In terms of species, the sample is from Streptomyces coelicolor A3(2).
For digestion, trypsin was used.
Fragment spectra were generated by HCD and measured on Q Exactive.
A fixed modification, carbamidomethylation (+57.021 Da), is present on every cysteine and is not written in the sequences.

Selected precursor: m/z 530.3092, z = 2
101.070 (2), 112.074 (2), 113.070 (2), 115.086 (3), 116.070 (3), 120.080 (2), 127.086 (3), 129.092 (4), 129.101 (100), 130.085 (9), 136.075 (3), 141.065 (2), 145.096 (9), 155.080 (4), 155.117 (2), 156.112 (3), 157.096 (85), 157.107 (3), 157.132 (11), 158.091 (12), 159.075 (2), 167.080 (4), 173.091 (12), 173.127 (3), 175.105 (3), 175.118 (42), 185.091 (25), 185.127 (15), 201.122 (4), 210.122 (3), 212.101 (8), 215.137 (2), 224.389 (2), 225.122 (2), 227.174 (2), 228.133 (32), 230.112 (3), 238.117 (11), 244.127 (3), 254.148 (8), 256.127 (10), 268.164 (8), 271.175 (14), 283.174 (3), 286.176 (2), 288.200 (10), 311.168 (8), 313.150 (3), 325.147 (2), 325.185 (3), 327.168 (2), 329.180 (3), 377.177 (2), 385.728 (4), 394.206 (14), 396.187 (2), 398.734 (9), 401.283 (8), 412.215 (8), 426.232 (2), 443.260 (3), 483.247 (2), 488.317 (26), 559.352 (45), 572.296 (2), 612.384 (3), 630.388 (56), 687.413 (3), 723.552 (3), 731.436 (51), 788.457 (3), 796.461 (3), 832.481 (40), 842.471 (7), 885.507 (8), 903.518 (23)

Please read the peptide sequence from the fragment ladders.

The precursor sits at m/z 530.3092 with charge 2+, so the neutral mass is 1058.604 Da.

y-ion ladder, read starting at the C-terminus, from H2O plus a proton (19.018):
y1 175.118: +156.100 = R
y2 288.200: +113.082 = L/I
y3 401.283: +113.083 = L/I
y4 488.317: +87.034 = S
y5 559.352: +71.035 = A
y6 630.388: +71.036 = A
y7 731.436: +101.048 = T
y8 832.481: +101.045 = T
y9 903.518: +71.037 = A
MH+ - last y ion: 156.09 = a gap consistent with R, or G + V

Start at 1.007 (a proton) and follow the b series from the N-terminus:
b? 157.096: +156.089 = a gap consistent with R, or G + V
b? 228.133: +71.037 = A
b? 329.180: +101.047 = T
b? 572.296: +243.116 = a gap consistent with D + K, or G + W, or R + S
b? 885.507: +313.211 = an unread stretch
Remaining mass between the last b ion and MH+ - H2O: 156.09 = R

Combined: [156.089 Da]ATTAASLLR. These steps give only the mass of each gap. L stands for leucine or isoleucine, which have the same mass.

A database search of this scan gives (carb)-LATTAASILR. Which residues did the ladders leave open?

156.089 Da is (carb)-L, whose residues add up to 156.090.
The whole peptide comes to 1058.608 Da, against 1058.604 measured.

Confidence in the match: good
Marked peaks:
  129.101 a1
  141.065 internal AS-18
  145.096 internal AT-28
  155.080 internal AT-18
  157.096 b1
  157.107 y1-18
  158.091 y1-17
  159.075 internal AS
  173.091 internal AT
  173.127 internal SI-28
  175.118 y1
  201.122 internal SI
  210.122 b2-18
  212.101 internal AAS-18
  227.174 internal IL
  228.133 b2
  230.112 internal AAS
  244.127 internal TAA
  271.175 y2-17
  288.200 y2
  311.168 b3-18
  329.180 b3
  401.283 y3
  412.215 b4-18
  443.260 y9-18^2+
  483.247 b5-18
  488.317 y4
  559.352 y5
  572.296 b6
  612.384 y6-18
  630.388 y6
  731.436 y7
  832.481 y8
  885.507 b9
  903.518 y9